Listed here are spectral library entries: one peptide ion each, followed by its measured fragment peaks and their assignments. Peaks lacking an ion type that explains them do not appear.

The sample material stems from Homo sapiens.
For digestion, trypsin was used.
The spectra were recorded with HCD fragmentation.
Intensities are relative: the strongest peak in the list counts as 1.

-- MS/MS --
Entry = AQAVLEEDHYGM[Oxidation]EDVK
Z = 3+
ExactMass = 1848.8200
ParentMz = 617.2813
# Mass,Abundance,Ion
129.103,0.60,y1-H2O
130.087,0.27,y1-NH3
136.076,0.10,immonium Y
147.113,0.52,y1
183.077,0.54,b2-NH3
200.104,1.00,b2
246.182,0.68,y2
271.141,0.47,b3
595.304,0.09,b6-NH3
630.311,0.12,y6-CH4SO
675.270,0.10,y11-H2O++
684.273,0.14,y11++
694.309,0.17,y6
708.818,0.15,y12-CH4SO++
709.321,0.16,y12-CH4SO++ isotope
740.817,0.32,y12++
790.355,0.12,y13++
793.371,0.09,y7-CH4SO
793.875,0.20,y14-CH4SO++
794.371,0.28,y14-CH4SO++ isotope
825.872,0.27,y14++
857.375,0.18,y7
ID confidence: near certain, 99%

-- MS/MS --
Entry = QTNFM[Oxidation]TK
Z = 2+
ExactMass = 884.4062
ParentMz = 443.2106
# Mass,Abundance,Ion
74.061,0.31,immonium T
84.045,1.00,immonium Q-NH3
84.082,0.81,immonium K-NH3
87.056,0.28,immonium N
101.072,0.76,a1
101.108,0.08,immonium K
120.081,0.28,immonium F
129.103,0.79,y1-H2O
130.087,0.46,y1-NH3
147.113,0.74,y1
202.120,0.09,a2
212.104,0.20,b2-H2O
213.088,0.29,b2-NH3
230.151,0.25,y2-H2O
248.161,0.51,y2
326.147,0.09,b3-H2O
327.130,0.14,b3-NH3
331.199,0.14,y3-CH4SO
395.198,0.37,y3
434.206,0.68,parent-H2O++
473.216,0.10,b4-H2O
478.266,0.12,y4-CH4SO
542.268,0.27,y4
592.312,0.18,y5-CH4SO
639.286,0.14,y5-NH3
656.309,0.19,y5
ID confidence: near certain, 99%